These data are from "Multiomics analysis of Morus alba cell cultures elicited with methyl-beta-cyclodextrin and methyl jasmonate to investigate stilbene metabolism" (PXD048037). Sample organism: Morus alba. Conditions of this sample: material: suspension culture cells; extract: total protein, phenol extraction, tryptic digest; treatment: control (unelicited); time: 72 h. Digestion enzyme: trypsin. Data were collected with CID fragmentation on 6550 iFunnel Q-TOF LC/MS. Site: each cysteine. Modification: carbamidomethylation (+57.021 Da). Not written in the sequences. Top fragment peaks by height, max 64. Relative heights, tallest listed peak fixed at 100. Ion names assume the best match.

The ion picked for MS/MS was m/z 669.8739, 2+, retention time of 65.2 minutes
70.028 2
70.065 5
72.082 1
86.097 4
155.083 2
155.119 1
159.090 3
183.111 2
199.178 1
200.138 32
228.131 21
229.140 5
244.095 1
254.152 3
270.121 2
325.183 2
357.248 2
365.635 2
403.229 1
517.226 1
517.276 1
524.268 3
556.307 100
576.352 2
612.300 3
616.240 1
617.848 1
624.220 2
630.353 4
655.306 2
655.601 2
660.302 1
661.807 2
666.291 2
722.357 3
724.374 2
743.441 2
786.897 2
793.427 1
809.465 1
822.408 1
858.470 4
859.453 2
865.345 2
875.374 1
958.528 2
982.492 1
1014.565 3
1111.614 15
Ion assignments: 70.065 [imm P]; 72.082 [imm V]; 86.097 [imm L/I]; 155.083 [internal PG]; 200.138 [a2]; 228.131 [b2]; 254.152 [internal PGV]; 325.183 [b3]; 403.229 [y3]; 517.276 [y4]; 556.307 [y10²⁺]; 630.353 [y5]; 743.441 [y6]; 858.470 [y7]; 1014.565 [y9]; 1111.614 [y10]
Candidate sequences:
* NIPGVDIINVER: 99%
Mods: none
Molecular formula: C58H99N17O19
Calculated monoisotopic mass: 1337.7303 Da
Share of listed intensity explained: 76%
Bonds covered: 7 of 11
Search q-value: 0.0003
Protein match: 60S ribosomal protein L4 (L484_003849, W9S2S7)
Location: 230-241